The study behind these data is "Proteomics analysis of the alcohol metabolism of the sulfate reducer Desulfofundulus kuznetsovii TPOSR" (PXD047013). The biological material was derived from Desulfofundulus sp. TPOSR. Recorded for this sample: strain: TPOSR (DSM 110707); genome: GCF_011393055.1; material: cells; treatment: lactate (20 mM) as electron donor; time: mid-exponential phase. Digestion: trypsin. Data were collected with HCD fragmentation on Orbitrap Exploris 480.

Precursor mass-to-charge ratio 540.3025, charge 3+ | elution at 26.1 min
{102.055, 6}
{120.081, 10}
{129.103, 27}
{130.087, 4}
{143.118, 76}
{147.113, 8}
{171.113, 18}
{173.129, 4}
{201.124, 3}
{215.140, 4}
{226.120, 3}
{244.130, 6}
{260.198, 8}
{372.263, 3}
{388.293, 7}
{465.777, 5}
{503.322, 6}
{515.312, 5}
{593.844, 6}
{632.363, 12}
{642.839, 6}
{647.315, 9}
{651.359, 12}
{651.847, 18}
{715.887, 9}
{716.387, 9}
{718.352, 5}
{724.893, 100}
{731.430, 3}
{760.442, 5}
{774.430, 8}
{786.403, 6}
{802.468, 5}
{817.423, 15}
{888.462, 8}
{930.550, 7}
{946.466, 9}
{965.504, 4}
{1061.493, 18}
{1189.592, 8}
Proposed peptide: AVFDRIDAVEDKIK
Estimated confidence: 99%
Calculated monoisotopic mass: 1617.8726 Da | Precursor error: +8.1 ppm | Explained intensity: 76% | Cleavages seen: 11 of 13 | Protein: Glutamyl-tRNA(Gln) amidotransferase subunit A (gatA, A0A1M6ITT8) | Residues the ladder does not order: R5-D7
Peak identities:
- 102.055: imm. E
- 120.081: imm. F
- 129.103: y1-H2O
- 130.087: y1-NH3
- 143.118: a2
- 147.113: y1
- 171.113: b2
- 244.130: int(DK)
- 260.198: y2
- 388.293: y3
- 503.322: y4
- 593.844: y10++
- 632.363: y5
- 642.839: y11-NH3++
- 651.359: y11++
- 715.887: y12-H2O++
- 716.387: y12-NH3++
- 724.893: y12++
- 731.430: y6
- 774.430: y13++
- 802.468: y7
- 817.423: b7
- 888.462: b8